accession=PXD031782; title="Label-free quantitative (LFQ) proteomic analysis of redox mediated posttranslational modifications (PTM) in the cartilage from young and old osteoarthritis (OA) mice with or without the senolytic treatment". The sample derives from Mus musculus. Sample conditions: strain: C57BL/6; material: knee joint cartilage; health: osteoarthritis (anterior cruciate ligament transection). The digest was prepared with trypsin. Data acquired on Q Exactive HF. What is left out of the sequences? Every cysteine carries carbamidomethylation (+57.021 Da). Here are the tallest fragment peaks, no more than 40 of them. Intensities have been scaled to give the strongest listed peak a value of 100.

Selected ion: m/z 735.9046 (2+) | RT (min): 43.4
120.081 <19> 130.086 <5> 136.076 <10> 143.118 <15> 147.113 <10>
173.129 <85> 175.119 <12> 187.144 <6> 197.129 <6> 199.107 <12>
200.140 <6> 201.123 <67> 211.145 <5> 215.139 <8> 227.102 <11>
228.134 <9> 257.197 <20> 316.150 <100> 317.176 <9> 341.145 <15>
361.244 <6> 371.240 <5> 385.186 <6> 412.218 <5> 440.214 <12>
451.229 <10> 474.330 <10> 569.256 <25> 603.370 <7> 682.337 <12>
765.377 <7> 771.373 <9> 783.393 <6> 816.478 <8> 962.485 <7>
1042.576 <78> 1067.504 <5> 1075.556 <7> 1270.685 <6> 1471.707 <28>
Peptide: TVDIPENVEITLK (almost certain, 99%)
PTMs: none; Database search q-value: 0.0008; Measured neutral mass: 1469.795 Da
Fragment ions:
ion	m/z
y1+	147.113
y3+	361.244
y4+	474.330
y5+	603.370
y7+	816.478
y9+	1042.576
y11+	1270.685
b2+	201.123
b3+	316.150
y1-NH3+	130.086
a2+	173.129
int IT-CO	187.144
int IT-H2O	197.129
int PE-CO	199.107
int IP	211.145
int IT	215.139
int PE	227.102
int PEN	341.145
int PENV	440.214
int PENVE	569.256
int PENVEI	682.337